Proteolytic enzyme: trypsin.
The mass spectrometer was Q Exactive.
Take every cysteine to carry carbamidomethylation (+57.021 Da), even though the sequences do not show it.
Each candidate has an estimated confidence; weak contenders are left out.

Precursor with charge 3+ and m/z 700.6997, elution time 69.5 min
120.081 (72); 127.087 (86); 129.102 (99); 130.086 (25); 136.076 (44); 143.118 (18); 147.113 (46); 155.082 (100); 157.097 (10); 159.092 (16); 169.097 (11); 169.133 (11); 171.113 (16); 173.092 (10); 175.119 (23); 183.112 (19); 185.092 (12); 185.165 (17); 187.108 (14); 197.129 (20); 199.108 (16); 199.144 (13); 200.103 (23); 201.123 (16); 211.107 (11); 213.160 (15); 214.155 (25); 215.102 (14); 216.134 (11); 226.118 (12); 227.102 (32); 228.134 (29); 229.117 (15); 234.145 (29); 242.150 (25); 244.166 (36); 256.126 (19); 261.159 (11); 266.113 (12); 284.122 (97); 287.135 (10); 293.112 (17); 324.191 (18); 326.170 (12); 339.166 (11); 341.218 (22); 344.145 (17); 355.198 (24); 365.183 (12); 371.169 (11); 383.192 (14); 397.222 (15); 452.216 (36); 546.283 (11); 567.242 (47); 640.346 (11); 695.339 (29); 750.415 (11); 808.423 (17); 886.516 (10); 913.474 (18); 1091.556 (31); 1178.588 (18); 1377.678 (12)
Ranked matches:
1) GPEVQLVAQSPWLKDSMSK (prob. 0.99)
Formula: C93H150N24O29S | Monoisotopic mass: 2099.0721 Da | Precursor error: +2.4 ppm | Neutral mass: 2099.077 Da
Fragment ions:
a2: 127.09
y1-18: 129.10
y1-17: 130.09
int(VA-28): 143.12
y1: 147.11
b2: 155.08
int(SP-28): 157.10
W immonium: 159.09
int(VA): 171.11
int(SP): 185.09
int(LV-28): 185.17
int(PE-28): 199.11
int(AQ): 200.10
int(EV-28): 201.12
int(EV-18): 211.11
int(LV): 213.16
int(QL-28): 214.16
y2-18: 216.13
int(PE): 227.10
int(VQ): 228.13
int(EV): 229.12
y2: 234.15
int(QL): 242.15
a3: 256.13
b3-18: 266.11
b3: 284.12
int(AQS): 287.14
int(PEV): 326.17
y6-18(2+): 339.17
int(VQL): 341.22
a4: 355.20
y3: 365.18
int(SPW): 371.17
b4: 383.19
int(PWL): 397.22
y4: 452.22
y9(2+): 546.28
y5: 567.24
int(PWLKD): 640.35
y6: 695.34
y7: 808.42
y9: 1091.56
y10: 1178.59
y12: 1377.68